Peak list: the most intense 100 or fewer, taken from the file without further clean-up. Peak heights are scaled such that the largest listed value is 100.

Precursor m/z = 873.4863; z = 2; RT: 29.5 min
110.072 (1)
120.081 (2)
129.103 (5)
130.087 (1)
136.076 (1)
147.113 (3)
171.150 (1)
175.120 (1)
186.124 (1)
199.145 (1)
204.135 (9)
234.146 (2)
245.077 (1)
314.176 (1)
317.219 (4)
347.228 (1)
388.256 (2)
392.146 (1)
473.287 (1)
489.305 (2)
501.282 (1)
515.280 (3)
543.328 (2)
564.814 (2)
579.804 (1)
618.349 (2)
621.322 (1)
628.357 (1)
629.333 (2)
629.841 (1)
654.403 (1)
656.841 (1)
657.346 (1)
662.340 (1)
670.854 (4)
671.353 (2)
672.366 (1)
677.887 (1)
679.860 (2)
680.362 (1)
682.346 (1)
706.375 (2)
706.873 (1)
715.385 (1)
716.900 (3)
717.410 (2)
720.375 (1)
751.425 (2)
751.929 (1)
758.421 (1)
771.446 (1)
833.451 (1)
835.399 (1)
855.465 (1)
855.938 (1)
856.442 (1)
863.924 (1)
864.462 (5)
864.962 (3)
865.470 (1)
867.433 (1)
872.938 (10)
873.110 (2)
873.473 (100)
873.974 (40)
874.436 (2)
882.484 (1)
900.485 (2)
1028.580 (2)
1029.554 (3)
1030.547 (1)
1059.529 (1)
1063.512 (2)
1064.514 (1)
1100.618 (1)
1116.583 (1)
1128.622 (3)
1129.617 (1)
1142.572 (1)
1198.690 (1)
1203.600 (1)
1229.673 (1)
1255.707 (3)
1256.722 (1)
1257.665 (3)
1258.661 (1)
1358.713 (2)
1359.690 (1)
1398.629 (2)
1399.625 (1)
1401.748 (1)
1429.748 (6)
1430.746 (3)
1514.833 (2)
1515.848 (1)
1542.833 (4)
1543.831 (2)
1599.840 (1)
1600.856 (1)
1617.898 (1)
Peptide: VVDALRNNFVETAIGK (very high)
Formula: C77H128N22O24 | Precursor mass error: +6.2 ppm | Bond coverage: 11 of 15 | Species: Nitratidesulfovibrio vulgaris | Measured neutral mass: 1744.958 Da | Order not shown by the fragments: A4-R6
Interpreted peaks: 147.113 y1, 204.135 y2, 317.219 y3, 388.256 y4, 489.305 y5, 618.349 y6, 716.900 y13++, 199.145 b2, 314.176 b3, 654.403 b6, 882.484 b8, 1029.554 b9, 515.280 b9++, 1128.622 b10, 564.814 b10++, 1257.665 b11, 629.333 b11++, 1358.713 b12, 679.860 b12++, 1429.748 b13, 715.385 b13++, 1542.833 b14, 129.103 y1-H2O, 130.087 y1-NH3, 186.124 y2-H2O, 670.854 b12-H2O++, 706.375 b13-H2O++, 171.150 a2, 1229.673 a11, 1401.748 a13, 1514.833 a14, 120.081 immonium F, 671.353 b12-H2O++ isotope, 680.362 b12++ isotope, 706.873 b13-H2O++ isotope, 1129.617 b10 isotope, 1258.661 b11 isotope, 1430.746 b13 isotope, 1515.848 a14 isotope, 1543.831 b14 isotope
Likely co-fragmented peptide: EDFVGGLKEVEPSALR (2+), giving 175.120 y1, 245.077 b2, 392.146 b3, 543.328 y5, 672.366 y6, 900.485 y8, 1028.580 y9, 1198.690 y11, 1203.600 b11, 1255.707 y12

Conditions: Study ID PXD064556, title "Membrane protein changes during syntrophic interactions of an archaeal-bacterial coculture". Organisms in this study: Nitratidesulfovibrio vulgaris str. Hildenborough and Methanococcus maripaludis S2. The proteins underwent trypsin digestion. Spectra from Orbitrap Exploris 480, fragmentation method HCD.